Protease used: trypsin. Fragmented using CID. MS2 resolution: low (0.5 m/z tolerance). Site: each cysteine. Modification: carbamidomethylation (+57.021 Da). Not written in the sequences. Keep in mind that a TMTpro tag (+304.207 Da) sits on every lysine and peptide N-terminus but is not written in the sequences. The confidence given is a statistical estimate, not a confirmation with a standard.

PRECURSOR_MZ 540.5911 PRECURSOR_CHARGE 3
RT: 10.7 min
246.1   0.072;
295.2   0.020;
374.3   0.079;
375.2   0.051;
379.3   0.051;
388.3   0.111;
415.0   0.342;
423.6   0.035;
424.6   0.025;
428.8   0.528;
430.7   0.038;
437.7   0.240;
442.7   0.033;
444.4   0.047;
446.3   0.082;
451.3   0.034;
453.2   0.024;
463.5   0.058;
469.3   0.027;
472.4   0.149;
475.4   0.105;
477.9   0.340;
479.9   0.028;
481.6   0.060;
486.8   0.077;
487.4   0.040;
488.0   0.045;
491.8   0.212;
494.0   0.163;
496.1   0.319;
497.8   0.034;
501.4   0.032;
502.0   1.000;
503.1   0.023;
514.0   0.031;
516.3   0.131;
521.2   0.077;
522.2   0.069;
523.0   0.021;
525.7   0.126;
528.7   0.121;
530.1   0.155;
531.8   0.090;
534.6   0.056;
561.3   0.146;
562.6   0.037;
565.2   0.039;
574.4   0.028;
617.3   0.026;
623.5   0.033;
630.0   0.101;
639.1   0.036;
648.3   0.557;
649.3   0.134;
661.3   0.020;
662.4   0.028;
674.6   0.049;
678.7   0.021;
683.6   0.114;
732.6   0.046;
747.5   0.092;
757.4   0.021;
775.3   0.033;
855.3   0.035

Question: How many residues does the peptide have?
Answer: 13 residues.

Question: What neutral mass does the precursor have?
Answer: 1618.751 Da. Working: subtract the proton mass 1.00728 from the m/z, then multiply by 3.

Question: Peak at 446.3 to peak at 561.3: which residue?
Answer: Between the peaks lies a gap of 115.0, matching aspartate (D), for which the residue mass is 115.0.

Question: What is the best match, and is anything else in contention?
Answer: TAS[Phospho]AGTVSDAEAR - 85%; else TASAGT[Phospho]VSDAEAR - 10%; else T[Phospho]ASAGTVSDAEAR - 5%

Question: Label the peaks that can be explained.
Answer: 648.3: y6, 477.9: b7-H2O(2+), 437.7: b7-H3PO4(2+) or b6(2+), 561.3: y5, 649.3: y6 iso1, 388.3: b6-H3PO4(2+), 747.5: y7, 446.3: y4, 374.3: y7(2+), 246.1: y2